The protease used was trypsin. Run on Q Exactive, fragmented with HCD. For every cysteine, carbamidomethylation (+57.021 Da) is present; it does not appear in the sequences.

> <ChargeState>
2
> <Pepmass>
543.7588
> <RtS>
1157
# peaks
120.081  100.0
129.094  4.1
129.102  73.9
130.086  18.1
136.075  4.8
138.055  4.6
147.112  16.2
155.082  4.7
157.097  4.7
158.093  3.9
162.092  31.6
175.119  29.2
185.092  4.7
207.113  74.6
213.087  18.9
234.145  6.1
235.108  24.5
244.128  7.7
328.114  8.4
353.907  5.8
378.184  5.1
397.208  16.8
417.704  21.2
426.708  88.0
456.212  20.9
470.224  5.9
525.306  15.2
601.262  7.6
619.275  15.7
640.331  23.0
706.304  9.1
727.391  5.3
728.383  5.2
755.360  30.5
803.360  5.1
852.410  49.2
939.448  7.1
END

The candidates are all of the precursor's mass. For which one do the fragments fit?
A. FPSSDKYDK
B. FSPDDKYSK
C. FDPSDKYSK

Which one? B, FSPDDKYSK.

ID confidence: almost certain, 99%
Matched peaks:
  120.081 F immonium
  129.102 y1-H2O
  130.086 y1-NH3
  136.075 Y immonium
  147.112 y1
  157.097 internal SP-CO
  185.092 internal SP
  207.113 a2
  213.087 internal PD
  234.145 y2
  235.108 b2
  244.128 internal DK
  328.114 internal PDD
  378.184 y6^2+
  397.208 y3
  417.704 y7-H2O^2+
  426.708 y7^2+
  456.212 internal PDDK
  470.224 y8^2+
  525.306 y4
  619.275 internal PDDKY
  640.331 y5
  706.304 internal PDDKYS
  755.360 y6
  852.410 y7
  939.448 y8